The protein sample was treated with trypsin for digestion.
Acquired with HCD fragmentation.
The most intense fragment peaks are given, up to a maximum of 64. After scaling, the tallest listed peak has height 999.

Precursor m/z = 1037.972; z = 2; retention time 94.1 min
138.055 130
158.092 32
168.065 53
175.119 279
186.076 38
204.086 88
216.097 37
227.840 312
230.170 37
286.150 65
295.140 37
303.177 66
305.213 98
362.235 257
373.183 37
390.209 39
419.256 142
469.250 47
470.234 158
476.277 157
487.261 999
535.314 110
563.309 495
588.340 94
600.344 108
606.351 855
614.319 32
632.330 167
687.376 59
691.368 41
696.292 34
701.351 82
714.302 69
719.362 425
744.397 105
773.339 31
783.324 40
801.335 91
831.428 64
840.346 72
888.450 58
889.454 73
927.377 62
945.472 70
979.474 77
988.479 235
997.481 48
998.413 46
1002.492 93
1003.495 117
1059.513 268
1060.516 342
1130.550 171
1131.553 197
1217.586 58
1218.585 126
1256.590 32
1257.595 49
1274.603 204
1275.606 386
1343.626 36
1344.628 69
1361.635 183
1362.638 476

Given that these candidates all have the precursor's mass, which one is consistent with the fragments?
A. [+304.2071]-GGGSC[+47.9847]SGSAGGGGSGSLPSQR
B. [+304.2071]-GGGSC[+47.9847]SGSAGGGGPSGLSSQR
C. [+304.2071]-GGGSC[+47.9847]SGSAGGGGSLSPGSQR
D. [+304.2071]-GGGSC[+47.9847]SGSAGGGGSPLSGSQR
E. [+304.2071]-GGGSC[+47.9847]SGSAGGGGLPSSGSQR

Answer: A

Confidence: fairly confident
Matched peaks:
  487.26 y4
  563.31 b4
  1060.52 y12 M+1
  175.12 y1
  1059.51 y12
  362.24 b1
  1274.60 y15
  1131.55 y13 M+1
  1361.64 y16
  1130.55 y13
  470.23 y4-NH3
  476.28 b3
  419.26 b2
  1003.50 y11 M+1
  535.31 a4
  600.34 y5
  744.40 y7
  305.21 tag ion
  1002.49 y11
  801.34 b6
  840.35 b7-H2O
  945.47 y10
  714.30 b5
  303.18 y2
  286.15 y2-NH3
  831.43 y8
  927.38 b8-H2O
  687.38 y6
  1217.59 y14
  888.45 y9
  469.25 y4-H2O
  998.41 b9-H2O
  783.32 b6-H2O
  390.21 y3
  216.10 internal-SQ
  373.18 y3-NH3
  1343.63 y16-H2O
  696.29 b5-H2O
  158.09 y1-NH3
  1256.59 y15-H2O
  773.34 a6